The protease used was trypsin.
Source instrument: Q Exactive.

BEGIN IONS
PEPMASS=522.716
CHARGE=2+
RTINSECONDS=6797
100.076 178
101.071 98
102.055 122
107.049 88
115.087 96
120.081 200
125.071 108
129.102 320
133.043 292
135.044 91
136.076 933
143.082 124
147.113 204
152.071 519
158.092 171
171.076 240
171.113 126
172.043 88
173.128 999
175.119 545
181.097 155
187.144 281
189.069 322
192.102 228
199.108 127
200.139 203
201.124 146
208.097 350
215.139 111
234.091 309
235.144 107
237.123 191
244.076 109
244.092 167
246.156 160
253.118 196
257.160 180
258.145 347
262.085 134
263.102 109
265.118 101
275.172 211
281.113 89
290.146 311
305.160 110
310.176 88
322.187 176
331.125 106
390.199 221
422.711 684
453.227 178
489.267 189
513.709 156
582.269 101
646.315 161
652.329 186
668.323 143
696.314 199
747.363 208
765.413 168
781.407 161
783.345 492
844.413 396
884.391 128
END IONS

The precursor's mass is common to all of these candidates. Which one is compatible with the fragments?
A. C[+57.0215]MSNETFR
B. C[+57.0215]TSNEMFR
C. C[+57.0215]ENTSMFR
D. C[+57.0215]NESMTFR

Answer: B (C[+57.0215]TSNEMFR). Matched ions (b and y): 3 for A, 8 for B, 4 for C and 3 for D.

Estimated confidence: 99%
Marked peaks:
E immonium 102.055
F immonium 120.081
a1 133.043
y1-NH3 158.092
y1 175.119
a2 234.091
b2-H2O 244.076
b2 262.085
y2-NH3 305.160
y2 322.187
int. SNE 331.125
y3 453.227
precursor-H2O^2 513.709
y4 582.269
y5 696.314
y6 783.345
y7 884.391